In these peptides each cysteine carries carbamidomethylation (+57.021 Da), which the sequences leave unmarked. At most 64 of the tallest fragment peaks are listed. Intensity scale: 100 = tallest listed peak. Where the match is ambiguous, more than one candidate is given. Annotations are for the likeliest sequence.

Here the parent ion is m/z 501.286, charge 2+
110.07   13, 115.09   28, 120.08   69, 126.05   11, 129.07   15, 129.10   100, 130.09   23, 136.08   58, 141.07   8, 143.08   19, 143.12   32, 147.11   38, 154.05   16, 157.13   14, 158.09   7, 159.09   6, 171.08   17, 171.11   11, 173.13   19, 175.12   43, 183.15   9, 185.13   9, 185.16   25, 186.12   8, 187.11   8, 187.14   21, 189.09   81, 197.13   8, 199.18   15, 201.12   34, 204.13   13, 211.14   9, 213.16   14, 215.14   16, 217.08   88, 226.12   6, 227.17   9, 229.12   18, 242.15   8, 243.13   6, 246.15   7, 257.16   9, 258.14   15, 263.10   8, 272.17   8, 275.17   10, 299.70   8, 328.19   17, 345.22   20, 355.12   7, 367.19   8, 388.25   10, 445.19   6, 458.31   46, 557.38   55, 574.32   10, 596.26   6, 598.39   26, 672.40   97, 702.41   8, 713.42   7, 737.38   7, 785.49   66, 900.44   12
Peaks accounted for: 175.12: y1 +R | 246.15: y2 +A | 345.22: y3 +V | 458.31: y4 +I | 557.38: y5 +V | 672.40: y6 +D | 785.49: y7 +I | 217.08: b2 +SE | 445.19: b4 +ID | 158.09: y1-NH3 | 328.19: y6-NH3 2+ | 189.09: a2
Sequence: SEIDVIVAR, very high, 99%
Modified residues: none
Elemental formula: C43H76N12O15
Calculated mass: 1000.5553 Da
Backbone bonds with an ion: 7 of 8
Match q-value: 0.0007
Precursor neutral mass: 1000.557 Da
Residues whose order the peaks leave open: S1-E2

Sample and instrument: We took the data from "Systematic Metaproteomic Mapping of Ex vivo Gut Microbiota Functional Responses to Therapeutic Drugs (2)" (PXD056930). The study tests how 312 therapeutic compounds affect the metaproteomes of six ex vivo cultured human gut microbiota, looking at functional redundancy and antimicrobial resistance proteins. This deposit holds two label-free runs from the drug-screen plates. The sample: organism: human gut metagenome; material: feces (ex vivo cultured gut microbiota). Digestion enzyme: trypsin. Acquisition: HCD on Orbitrap Exploris 480.